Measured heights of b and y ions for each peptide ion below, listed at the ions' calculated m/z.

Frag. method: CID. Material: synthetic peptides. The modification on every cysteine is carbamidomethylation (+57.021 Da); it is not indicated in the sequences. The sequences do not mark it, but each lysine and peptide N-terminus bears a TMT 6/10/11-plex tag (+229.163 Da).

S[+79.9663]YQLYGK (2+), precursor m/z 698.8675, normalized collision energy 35
376.276 : 28% = y1+
397.169 : 30% = b1+
433.297 : 68% = y2+
560.232 : 3% = b2+
596.361 : 100% = y3+
688.290 : 25% = b3+
709.445 : 47% = y4+
801.375 : 45% = b4+
837.503 : 26% = y5+
964.438 : 41% = b5+
1000.567 : 83% = y6+
1021.459 : 6% = b6+

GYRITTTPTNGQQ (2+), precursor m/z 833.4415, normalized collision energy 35
446.199 : 6% = y4+
450.255 : 3% = b2+
511.795 : 4% = b7++
547.247 : 2% = y5+
560.322 : 1% = b8++
606.356 : 8% = b3+
608.818 : 2% = y11++
610.845 : 10% = b9++
644.300 : 38% = y6+
667.867 : 18% = b10++
690.349 : 2% = y12++
696.378 : 28% = b11++
719.440 : 5% = b4+
745.348 : 13% = y7+
760.407 : 100% = b12++
820.488 : 4% = b5+
921.536 : 8% = b6+
947.443 : 1% = y9+
1022.583 : 44% = b7+
1216.628 : 2% = y11+
1220.684 : 6% = b9+
1334.727 : 6% = b10+
1379.691 : 1% = y12+
1391.748 : 8% = b11+
1519.807 : 5% = b12+

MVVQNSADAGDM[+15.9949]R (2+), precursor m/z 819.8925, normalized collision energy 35
322.154 : 26% = y2+
361.211 : 9% = b1+
460.279 : 13% = b2+
559.348 : 13% = b3+
565.240 : 43% = y5+
687.406 : 13% = b4+
801.449 : 9% = b5+
888.481 : 9% = b6+
952.379 : 4% = y9+
959.518 : 9% = b7+
1074.545 : 100% = b8+
1080.438 : 4% = y10+
1145.582 : 9% = b9+
1179.506 : 9% = y11+
1278.574 : 4% = y12+
1317.631 : 96% = b11+

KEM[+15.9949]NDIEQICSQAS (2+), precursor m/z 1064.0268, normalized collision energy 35
552.208 : 2% = y5+
587.428 : 7% = b1+
665.292 : 5% = y6+
667.855 : 12% = b7++
716.471 : 7% = b2+
731.884 : 29% = b8++
788.426 : 24% = b9++
793.351 : 2% = y7+
868.442 : 24% = b10++
911.958 : 14% = b11++
975.987 : 38% = b12++
977.549 : 5% = b4+
1011.505 : 100% = b13++
1035.478 : 2% = y9+
1092.576 : 17% = b5+
1205.660 : 10% = b6+
1334.703 : 17% = b7+
1462.761 : 12% = b8+
1575.845 : 14% = b9+

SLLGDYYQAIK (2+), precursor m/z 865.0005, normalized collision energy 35
317.202 : 11% = b1+
376.276 : 36% = y1+
430.286 : 25% = b2+
489.360 : 15% = y2+
543.370 : 27% = b3+
560.397 : 20% = y3+
600.392 : 8% = b4+
650.361 : 8% = y9++
688.456 : 14% = y4+
706.903 : 10% = y10++
715.419 : 100% = b5+
878.482 : 16% = b6+
1014.582 : 71% = y6+
1041.545 : 13% = b7+
1129.609 : 7% = y7+
1169.604 : 15% = b8+
1186.631 : 37% = y8+
1240.641 : 21% = b9+
1299.715 : 13% = y9+
1353.725 : 23% = b10+
1412.799 : 8% = y10+